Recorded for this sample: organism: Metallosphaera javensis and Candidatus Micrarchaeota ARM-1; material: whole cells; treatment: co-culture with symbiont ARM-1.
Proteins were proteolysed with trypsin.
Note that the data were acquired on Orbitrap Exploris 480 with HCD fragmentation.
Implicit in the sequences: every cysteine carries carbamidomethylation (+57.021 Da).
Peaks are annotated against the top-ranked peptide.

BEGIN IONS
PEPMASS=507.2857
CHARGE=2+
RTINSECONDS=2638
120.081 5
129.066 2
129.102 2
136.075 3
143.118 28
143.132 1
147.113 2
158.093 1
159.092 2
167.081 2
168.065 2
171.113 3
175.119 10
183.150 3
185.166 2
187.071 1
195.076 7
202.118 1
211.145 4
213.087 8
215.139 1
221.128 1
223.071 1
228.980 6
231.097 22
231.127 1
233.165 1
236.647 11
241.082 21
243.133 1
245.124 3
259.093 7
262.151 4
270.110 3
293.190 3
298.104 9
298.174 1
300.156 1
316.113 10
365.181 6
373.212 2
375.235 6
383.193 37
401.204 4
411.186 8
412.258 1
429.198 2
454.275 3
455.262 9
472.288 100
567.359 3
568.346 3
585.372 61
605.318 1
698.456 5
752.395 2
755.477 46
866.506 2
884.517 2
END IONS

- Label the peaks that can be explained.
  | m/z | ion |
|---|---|
| 175.119 | y(1)+ |
| 262.151 | y(2)+ |
| 375.235 | y(3)+ |
| 472.288 | y(4)+ |
| 236.647 | y(4)++ |
| 585.372 | y(5)+ |
| 293.190 | y(5)++ |
| 698.456 | y(6)+ |
| 755.477 | y(7)+ |
| 884.517 | y(8)+ |
| 259.093 | b(2)+ |
| 316.113 | b(3)+ |
| 429.198 | b(4)+ |
| 158.093 | y(1)-NH3+ |
| 245.124 | y(2)-NH3+ |
| 454.275 | y(4)-H2O+ |
| 455.262 | y(4)-NH3+ |
| 567.359 | y(5)-H2O+ |
| 568.346 | y(5)-NH3+ |
| 866.506 | y(8)-H2O+ |
| 241.082 | b(2)-H2O+ |
| 298.104 | b(3)-H2O+ |
| 411.186 | b(4)-H2O+ |
| 231.097 | a(2)+ |
| 401.204 | a(4)+ |
| 143.118 | int(GI-CO) |
| 171.113 | int(GI) |
| 183.150 | int(LP-CO) |
| 187.071 | int(EG) |
| 211.145 | int(LP) |
| 298.174 | int(PLS) |
| 300.156 | int(EGI) |

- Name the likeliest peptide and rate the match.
  EEGILPLSR, probability 99%